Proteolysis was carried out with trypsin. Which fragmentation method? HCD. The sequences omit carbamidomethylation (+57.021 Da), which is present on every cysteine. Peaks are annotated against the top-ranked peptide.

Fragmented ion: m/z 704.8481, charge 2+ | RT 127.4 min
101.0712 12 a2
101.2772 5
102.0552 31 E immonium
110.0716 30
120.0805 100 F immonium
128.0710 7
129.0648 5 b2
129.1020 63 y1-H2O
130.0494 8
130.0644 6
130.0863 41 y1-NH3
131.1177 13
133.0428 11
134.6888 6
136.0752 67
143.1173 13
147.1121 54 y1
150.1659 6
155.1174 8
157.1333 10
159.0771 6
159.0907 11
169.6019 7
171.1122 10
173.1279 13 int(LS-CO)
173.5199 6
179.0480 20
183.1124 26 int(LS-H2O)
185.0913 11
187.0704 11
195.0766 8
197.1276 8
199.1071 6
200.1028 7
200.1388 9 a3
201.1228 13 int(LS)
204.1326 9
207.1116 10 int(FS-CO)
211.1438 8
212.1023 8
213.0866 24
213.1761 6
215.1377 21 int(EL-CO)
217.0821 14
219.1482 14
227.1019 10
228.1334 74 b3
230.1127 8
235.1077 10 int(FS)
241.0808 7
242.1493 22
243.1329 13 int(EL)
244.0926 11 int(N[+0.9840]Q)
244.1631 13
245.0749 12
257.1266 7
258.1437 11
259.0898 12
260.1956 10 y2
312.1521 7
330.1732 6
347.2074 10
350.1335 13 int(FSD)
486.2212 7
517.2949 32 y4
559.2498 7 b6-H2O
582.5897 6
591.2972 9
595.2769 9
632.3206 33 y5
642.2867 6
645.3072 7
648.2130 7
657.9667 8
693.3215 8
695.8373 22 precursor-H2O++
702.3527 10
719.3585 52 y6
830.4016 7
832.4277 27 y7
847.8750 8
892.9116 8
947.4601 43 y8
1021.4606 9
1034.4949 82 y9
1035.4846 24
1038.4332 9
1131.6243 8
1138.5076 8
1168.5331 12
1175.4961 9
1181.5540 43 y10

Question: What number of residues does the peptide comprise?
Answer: 13 residues in total.

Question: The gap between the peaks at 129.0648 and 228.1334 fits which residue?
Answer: The gap equals 99.0686 and corresponds to valine (V), which has a residue mass of 99.0684.

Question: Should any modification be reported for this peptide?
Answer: Yes, namely deamidation on N9.

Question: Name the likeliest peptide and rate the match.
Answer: AGVFSDLSN[+0.9840]QELK [secure, 98%]

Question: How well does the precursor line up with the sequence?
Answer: m/z calculated: 704.8514. Resulting error: -4.6 ppm.

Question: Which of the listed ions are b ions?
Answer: b2 and b3.

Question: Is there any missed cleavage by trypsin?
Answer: Missed sites: 0.